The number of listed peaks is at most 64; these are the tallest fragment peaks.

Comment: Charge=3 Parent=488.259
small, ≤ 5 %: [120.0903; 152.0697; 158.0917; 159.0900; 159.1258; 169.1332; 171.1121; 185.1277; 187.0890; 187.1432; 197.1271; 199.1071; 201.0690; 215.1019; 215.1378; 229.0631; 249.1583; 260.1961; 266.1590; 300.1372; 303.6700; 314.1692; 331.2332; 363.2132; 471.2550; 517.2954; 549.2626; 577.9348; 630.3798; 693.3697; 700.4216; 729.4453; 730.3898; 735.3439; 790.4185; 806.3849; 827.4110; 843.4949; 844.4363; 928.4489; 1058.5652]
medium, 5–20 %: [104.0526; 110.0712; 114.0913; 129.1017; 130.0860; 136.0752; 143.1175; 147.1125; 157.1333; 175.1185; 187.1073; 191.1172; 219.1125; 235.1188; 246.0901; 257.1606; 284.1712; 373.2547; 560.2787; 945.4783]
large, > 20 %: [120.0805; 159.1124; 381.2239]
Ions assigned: none
Proposed peptide: no confident match
Observed mass: 1461.755 Da

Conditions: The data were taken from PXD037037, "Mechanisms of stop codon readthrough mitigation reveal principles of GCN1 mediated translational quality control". The study's record names Caenorhabditis elegans and Homo sapiens. Proteins were digested with trypsin. Fragment spectra were generated by HCD and measured on Q Exactive HF.